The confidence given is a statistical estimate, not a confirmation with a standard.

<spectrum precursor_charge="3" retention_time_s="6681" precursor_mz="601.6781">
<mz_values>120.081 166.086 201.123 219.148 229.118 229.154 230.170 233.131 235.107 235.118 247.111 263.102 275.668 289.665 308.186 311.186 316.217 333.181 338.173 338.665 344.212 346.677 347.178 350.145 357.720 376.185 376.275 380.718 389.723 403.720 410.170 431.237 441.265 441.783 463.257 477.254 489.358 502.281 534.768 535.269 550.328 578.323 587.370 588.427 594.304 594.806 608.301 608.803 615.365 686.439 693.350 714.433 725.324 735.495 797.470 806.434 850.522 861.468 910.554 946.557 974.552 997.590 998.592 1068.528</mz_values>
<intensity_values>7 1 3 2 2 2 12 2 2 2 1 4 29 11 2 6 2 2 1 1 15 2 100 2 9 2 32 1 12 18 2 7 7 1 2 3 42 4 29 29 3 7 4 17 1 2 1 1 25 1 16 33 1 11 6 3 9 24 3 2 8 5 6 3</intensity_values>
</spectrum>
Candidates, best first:
1. [TMT6plex]-NPHDIFDFVIK[TMT6plex] (confident, 99%)
Mods: a TMT 6/10/11-plex tag on the N-terminus and a TMT 6/10/11-plex tag on K11
Chemical formula: C80[13C]8H133N17[15N]2O21
Backbone bonds with an ion: 10 of 10
From protein: Blue cheese (bchs, Q9VML2)
Measured neutral mass: 1802.012 Da
Order not shown by the fragments: none
Ion assignments:
  120.081 F immonium
  201.123 DI-28 internal
  229.118 DI internal
  230.170 cleaved tag
  235.107 FD-28 internal
  235.118 PH internal
  263.102 FD internal
  289.665 b3^2+
  316.217 a1
  338.173 b4-18^2+
  338.665 b4-17^2+
  344.212 b1
  347.178 b4^2+
  350.145 PHD internal
  376.185 DIF internal
  376.275 y1
  403.720 b5^2+
  410.170 FDF internal
  441.265 b2
  477.254 b6^2+
  489.358 y2
  534.768 b7^2+
  535.269 b7^2+ 13C
  550.328 a3
  578.323 b3
  588.427 y3
  608.301 b8^2+
  608.803 b8^2+ 13C
  693.350 b4
  725.324 PHDIFD internal
  735.495 y4
  806.434 b5
  850.522 y5
  997.590 y6
  998.592 y6 13C
  1068.528 b7

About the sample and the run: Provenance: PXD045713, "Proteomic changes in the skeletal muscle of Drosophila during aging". Source organism: Drosophila melanogaster. Conditions of this sample: run type: fraction series; strain: w1118; material: thorax (skeletal muscle), male; mixed conditions: age 1 week and 8 weeks; fraction: 3. Digestion was done with trypsin. Acquired on Orbitrap Fusion with HCD.